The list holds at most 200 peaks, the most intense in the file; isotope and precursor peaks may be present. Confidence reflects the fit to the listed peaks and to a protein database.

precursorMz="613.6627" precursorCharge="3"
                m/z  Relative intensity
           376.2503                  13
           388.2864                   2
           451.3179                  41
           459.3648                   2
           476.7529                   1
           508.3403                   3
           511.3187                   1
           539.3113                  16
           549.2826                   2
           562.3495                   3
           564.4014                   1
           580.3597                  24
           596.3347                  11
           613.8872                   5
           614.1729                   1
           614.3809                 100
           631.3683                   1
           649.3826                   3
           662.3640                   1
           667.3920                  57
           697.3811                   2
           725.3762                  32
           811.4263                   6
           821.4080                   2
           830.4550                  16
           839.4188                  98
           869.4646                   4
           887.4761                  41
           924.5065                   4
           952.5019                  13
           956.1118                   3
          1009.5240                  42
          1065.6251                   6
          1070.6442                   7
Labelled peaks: 451.3179 = y1, 580.3597 = y2, 667.3920 = y3, 830.4550 = y4, 887.4761 = y5, 376.2503 = b1, 539.3113 = b2, 596.3347 = b3, 725.3762 = b4, 839.4188 = b5, 952.5019 = b6, 1009.5240 = b7, 562.3495 = y2-H2O, 649.3826 = y3-H2O, 869.4646 = y5-H2O, 821.4080 = b5-H2O, 511.3187 = a2, 697.3811 = a4, 811.4263 = a5, 924.5065 = a6
Suggested sequence: [TMTpro]-AYGENIGYSEK[TMTpro]
Confidence in the match: near certain, 99%
Formula: C70[13C]14H129N15[15N]4O26; Calculated mass: 1837.9707 Da; Precursor error: -2.4 ppm; Explained intensity: 76%; Bond coverage: 10 of 10; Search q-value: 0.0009; Precursor neutral mass: 1837.966 Da

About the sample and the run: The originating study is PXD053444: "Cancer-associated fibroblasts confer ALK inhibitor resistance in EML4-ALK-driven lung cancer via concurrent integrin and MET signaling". The biological material was derived from Homo sapiens. The sample: run type: fraction series; extract: whole proteome (no phospho-enrichment); tmt channels: vehicle (DMSO) or ALK inhibitor (AL1), monoculture or coculture with fibroblasts, 4 replicates each; fraction: 12. Digested with trypsin. Recorded on Q Exactive.